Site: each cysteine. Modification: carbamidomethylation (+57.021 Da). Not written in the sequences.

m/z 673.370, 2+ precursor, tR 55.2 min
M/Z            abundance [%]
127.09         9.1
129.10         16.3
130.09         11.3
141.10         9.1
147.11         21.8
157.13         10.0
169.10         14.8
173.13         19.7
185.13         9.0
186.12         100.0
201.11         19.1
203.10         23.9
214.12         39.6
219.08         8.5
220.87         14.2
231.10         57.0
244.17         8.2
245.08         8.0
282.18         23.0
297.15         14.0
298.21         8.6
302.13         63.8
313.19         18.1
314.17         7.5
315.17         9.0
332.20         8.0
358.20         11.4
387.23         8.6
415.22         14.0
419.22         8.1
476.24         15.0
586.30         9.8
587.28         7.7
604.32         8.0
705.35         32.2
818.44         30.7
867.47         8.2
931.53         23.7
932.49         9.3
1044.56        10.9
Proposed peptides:
* TEALLLTQGSNAK (0.99)
Calculated mass: 1344.7249 Da; Backbone bonds with an ion: 9 of 12; Measured neutral mass: 1344.725 Da; Residues whose order the peaks leave open: T1-E2, T7-Q8, N11-A12
Peaks accounted for: y1-H2O = 129.10, y1-NH3 = 130.09, y1 = 147.11, internal-AL-CO = 157.13, internal-AL = 185.13, a2 = 203.10, b2 = 231.10, internal-ALL = 298.21, b3 = 302.13, internal-EAL = 314.17, y3-NH3 = 315.17, y3 = 332.20, b4 = 415.22, y4 = 419.22, y5 = 476.24, y6-H2O = 586.30, y6-NH3 = 587.28, y7 = 705.35, y8 = 818.44, y9 = 931.53

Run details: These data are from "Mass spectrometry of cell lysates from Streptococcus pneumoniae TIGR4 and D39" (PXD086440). The study covers Streptococcus pneumoniae TIGR4 and Streptococcus pneumoniae D39. For digestion, trypsin was used. The instrument in this experiment was Q Exactive HF.